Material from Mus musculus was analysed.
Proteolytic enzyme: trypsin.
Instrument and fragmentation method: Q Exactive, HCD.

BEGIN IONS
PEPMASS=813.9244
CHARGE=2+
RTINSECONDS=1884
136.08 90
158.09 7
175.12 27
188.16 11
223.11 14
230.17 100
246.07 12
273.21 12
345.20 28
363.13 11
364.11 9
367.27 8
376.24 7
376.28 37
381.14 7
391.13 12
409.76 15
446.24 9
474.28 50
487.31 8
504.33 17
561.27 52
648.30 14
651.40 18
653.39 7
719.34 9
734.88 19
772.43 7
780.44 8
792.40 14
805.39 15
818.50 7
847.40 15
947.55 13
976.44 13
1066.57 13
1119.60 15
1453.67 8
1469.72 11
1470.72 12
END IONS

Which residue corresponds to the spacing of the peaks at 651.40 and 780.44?
Gap 129.04: glutamate (E), residue mass 129.04.

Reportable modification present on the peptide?
Yes, the peptide has a TMT 6/10/11-plex tag on the N-terminus and a TMT 6/10/11-plex tag on K10.

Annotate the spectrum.
230.17 → cleaved tag
345.20 → b_1+
376.28 → y_1+
446.24 → b_2+
487.31 → y_2-NH3+
504.33 → y_2+
561.27 → b_3+
648.30 → b_4+
651.40 → y_3+
719.34 → b_5+
780.44 → y_4+
847.40 → b_6+
976.44 → b_7+
1066.57 → y_7+

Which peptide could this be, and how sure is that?
[TMT6plex]-DTDSAQEFQK[TMT6plex] (0.99)

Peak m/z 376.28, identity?
The annotation at m/z 376.28 is y_1+, which stands for the last residue (K), charge 1+.

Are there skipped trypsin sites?
Zero.

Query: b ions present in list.
b1, b2, b3, b4, b5, b6 and b7.